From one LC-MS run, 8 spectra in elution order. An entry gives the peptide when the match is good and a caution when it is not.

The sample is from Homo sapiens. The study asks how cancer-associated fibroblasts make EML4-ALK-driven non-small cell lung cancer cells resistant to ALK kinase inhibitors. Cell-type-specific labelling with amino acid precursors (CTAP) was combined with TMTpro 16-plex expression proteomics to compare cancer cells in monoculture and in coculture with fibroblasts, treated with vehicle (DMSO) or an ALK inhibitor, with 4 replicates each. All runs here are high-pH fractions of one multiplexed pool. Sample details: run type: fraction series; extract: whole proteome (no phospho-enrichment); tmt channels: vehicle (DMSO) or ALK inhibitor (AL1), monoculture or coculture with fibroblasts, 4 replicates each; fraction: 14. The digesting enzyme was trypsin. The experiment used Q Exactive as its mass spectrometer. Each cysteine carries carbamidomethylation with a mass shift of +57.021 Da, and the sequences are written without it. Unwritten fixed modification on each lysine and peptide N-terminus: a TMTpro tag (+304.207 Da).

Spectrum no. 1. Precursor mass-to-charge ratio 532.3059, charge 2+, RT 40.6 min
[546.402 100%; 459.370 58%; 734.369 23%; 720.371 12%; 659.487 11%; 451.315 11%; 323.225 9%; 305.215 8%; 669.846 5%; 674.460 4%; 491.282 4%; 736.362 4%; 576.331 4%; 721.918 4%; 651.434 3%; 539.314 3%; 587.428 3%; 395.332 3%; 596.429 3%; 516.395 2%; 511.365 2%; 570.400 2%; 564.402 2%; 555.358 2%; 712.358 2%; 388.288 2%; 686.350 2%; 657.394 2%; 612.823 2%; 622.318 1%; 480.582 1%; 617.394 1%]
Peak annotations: none made
ID: no confident match
Measured neutral mass: 1062.597 Da

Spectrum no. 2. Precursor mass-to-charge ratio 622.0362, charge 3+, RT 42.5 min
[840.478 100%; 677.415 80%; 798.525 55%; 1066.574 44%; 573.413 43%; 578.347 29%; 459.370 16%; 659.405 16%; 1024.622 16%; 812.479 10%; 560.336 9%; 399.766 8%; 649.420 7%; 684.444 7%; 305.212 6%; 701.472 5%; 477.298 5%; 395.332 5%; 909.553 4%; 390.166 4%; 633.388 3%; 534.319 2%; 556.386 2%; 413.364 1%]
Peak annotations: none made
ID: unidentified
Measured neutral mass: 1863.087 Da

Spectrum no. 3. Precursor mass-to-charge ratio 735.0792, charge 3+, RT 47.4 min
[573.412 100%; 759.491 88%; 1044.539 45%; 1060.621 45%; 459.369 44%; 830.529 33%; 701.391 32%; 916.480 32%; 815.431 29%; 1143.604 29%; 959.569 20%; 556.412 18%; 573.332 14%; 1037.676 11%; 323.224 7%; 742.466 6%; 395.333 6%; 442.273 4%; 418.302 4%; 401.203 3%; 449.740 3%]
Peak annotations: none made
ID: no confident match
Measured neutral mass: 2202.216 Da

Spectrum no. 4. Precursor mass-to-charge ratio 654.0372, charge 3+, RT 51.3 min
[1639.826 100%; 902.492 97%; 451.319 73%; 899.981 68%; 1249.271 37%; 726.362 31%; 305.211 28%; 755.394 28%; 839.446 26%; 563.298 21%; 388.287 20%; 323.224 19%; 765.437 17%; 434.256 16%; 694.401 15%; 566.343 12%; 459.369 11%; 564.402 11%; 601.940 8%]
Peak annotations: 451.319 (y1), 726.362 (b3), 755.394 (b10++), 839.446 (b4), 563.298 (b2), 765.437 (y4), 434.256 (b1), 694.401 (y3), 566.343 (y2)
ID: EEYISRLAQDK
Posterior probability: 99%
Close rivals: n/a
Mods: only the fixed ones; Formula: C74[13C]14H144N18[15N]4O27; Monoisotopic mass: 1959.0922 Da; Precursor mass error: -1.3 ppm; Cleavages seen: 8 of 10; Measured neutral mass: 1959.090 Da

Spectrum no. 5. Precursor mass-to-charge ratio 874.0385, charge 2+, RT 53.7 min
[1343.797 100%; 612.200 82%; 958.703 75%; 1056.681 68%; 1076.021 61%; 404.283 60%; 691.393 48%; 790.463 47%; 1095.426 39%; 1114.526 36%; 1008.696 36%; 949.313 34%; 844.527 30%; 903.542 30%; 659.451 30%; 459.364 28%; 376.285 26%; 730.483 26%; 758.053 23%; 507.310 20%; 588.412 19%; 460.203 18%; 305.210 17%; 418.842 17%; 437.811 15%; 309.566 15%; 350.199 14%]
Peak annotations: none made
ID: none found
Measured neutral mass: 1746.062 Da

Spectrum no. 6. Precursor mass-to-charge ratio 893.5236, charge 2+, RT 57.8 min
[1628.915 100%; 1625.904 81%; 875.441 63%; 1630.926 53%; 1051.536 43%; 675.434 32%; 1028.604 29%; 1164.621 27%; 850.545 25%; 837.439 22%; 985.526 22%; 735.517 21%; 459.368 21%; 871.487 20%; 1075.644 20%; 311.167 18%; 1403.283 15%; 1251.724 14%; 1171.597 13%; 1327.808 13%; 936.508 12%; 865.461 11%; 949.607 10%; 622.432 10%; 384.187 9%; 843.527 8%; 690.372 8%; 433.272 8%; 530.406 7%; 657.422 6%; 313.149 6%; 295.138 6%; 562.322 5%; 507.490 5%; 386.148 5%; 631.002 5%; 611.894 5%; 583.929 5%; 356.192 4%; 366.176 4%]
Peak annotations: none made
ID: unidentified
Measured neutral mass: 1785.033 Da

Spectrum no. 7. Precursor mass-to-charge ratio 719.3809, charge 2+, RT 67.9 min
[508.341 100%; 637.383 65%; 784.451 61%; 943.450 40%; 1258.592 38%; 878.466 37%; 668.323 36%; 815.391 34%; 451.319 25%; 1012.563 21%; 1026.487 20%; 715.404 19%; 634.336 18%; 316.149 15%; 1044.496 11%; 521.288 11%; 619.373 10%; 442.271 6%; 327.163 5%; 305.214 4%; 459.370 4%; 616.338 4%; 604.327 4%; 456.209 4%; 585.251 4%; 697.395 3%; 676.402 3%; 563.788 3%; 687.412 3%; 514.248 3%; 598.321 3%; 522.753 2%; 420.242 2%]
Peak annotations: none made
ID: not identified
Measured neutral mass: 1436.747 Da

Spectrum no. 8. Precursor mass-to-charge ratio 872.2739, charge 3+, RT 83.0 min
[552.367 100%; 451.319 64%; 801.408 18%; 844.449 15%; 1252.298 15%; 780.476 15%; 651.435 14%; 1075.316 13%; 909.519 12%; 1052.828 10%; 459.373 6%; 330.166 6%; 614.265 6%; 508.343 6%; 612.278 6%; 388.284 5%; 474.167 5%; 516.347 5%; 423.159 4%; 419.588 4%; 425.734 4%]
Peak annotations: none made
ID: no reliable match
Measured neutral mass: 2613.800 Da